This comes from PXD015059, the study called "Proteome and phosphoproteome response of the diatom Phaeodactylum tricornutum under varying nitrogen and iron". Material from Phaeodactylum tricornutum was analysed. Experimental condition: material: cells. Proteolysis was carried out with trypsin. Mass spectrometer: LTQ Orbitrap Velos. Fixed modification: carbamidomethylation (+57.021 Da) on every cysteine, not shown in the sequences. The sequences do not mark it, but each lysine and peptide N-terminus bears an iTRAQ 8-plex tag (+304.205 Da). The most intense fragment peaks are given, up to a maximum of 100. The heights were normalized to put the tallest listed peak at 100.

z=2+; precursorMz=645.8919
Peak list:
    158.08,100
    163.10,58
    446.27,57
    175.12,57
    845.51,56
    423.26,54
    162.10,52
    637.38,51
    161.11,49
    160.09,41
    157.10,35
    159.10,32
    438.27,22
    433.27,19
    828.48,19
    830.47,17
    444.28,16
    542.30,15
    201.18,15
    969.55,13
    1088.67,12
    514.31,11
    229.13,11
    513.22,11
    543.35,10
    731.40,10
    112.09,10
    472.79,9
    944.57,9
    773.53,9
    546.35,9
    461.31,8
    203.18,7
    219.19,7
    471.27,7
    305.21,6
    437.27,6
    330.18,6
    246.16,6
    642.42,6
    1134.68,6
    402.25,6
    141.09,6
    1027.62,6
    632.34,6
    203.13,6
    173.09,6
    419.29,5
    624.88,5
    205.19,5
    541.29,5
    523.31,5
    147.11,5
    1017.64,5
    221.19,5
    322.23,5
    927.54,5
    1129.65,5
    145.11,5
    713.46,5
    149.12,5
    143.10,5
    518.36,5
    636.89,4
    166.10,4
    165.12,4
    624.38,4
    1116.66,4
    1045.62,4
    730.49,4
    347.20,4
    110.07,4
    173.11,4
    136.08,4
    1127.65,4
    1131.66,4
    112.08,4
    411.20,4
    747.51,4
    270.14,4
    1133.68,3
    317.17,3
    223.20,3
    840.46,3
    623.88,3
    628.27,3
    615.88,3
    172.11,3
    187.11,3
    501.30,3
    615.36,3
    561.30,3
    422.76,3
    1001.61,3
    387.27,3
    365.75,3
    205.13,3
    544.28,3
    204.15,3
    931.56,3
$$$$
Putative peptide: RVVADVTAR (confidence 99%)
PTMs: only the fixed ones | Elemental formula: C48[13C]7H99N18[15N]O16 | Calculated mass: 1289.7722 Da | Mass error: -2.3 ppm | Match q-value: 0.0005 | From protein: Squalene synthase (PTTT1_LOCUS10173, A0A8J9SQZ5) | Taxon: Phaeodactylum tricornutum
Labelled peaks:
* 175.12 = y1
* 246.16 = y2
* 347.20 = y3
* 446.27 = y4
* 561.30 = y5
* 632.34 = y6
* 731.40 = y7
* 830.47 = y8
* 461.31 = b1
* 730.49 = b4
* 365.75 = b4^2+
* 845.51 = b5
* 423.26 = b5^2+
* 944.57 = b6
* 472.79 = b6^2+
* 1045.62 = b7
* 523.31 = b7^2+
* 1116.66 = b8
* 229.13 = y2-NH3
* 330.18 = y3-NH3
* 544.28 = y5-NH3
* 543.35 = b2-NH3
* 642.42 = b3-NH3
* 713.46 = b4-NH3
* 828.48 = b5-NH3
* 927.54 = b6-NH3
* 1027.62 = b7-H2O
* 514.31 = b7-H2O^2+
* 1017.64 = a7
* 1088.67 = a8
* 636.89 = precursor-H2O^2+
* 637.38 = precursor-NH3^2+
* 112.09 = Imm-R-NH3
* 305.21 = cleaved tag